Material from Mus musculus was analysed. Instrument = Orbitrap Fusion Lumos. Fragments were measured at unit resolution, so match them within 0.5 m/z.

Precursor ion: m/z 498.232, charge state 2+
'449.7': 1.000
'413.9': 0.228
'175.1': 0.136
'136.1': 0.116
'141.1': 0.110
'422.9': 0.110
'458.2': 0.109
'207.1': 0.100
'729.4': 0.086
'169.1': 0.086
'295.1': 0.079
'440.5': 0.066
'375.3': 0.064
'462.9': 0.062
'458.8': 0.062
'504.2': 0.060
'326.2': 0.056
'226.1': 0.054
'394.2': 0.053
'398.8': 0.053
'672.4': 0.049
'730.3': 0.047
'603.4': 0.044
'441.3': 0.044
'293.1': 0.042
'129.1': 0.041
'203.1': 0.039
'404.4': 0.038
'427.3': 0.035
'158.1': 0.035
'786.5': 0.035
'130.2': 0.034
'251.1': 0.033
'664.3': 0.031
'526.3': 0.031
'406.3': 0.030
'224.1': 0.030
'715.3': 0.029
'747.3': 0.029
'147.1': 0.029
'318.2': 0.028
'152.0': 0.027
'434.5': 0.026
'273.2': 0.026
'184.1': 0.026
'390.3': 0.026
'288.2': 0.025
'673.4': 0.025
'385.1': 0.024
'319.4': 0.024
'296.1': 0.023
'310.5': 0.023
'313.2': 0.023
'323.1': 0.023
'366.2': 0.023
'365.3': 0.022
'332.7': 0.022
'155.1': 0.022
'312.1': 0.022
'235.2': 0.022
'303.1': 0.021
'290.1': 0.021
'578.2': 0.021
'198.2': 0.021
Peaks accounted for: a2 = 141.1, b2 = 169.1, y1 = 175.1, y8-H3PO4²⁺ = 413.9, prec-H3PO4²⁺ = 449.7, y7-H3PO4 = 729.4, y7-H3PO4 iso1 = 730.3
Leading candidate: APES(ph)VLGSR (likely) / APESVLGS(ph)R (unlikely)
Measured neutral mass: 994.449 Da